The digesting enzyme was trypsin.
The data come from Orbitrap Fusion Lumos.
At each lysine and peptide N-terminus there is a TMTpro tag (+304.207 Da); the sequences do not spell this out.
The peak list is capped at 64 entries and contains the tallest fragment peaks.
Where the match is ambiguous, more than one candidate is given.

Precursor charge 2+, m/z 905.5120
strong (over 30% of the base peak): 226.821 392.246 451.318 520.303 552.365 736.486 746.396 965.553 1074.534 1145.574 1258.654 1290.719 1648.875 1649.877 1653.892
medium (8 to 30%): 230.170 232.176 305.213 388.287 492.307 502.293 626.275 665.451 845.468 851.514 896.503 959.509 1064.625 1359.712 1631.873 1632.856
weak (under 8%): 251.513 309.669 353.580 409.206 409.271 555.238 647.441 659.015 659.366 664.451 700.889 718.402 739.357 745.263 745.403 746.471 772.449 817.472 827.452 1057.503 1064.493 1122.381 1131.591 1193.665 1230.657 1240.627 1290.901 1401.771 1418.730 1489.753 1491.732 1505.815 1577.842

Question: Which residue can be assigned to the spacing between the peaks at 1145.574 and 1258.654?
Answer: For a gap of 113.080, the match is leucine or isoleucine (L/I), with residue mass 113.084.

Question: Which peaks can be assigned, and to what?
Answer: y(1) +K 451.318 | y(2) +T 552.365 | y(3) +I 665.451 | y(4) +A 736.486 | y(5) +D 851.514 | y(6) +N 965.553 | y(7) +V 1064.625 | y(8) +E 1193.665 | y(9) +P 1290.719 | b(1) +S 392.246 | b(2) +Q 520.303 | b(4) +PE 746.396 | b(5) +V 845.468 | b(6) +N 959.509 | b(7) +D 1074.534 | b(8) +A 1145.574 | b(9) +I 1258.654 | b(10) +T 1359.712 | y(3)-H2O 647.441 | y(10)-H2O++ 700.889 | b(2)-H2O 502.293 | b(5)-H2O 827.452 | b(7)-NH3 1057.503 | a(2) 492.307 | a(4) 718.402 | a(5) 817.472 | a(9) 1230.657 | precursor-H2O++ 896.503 | PEVND internal 555.238 | PEVNDA internal 626.275 | intact tag 305.213

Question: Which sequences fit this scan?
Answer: SQPEVNDAITK, 99%

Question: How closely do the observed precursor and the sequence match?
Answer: The expected m/z is 905.5137, making the error -1.9 ppm.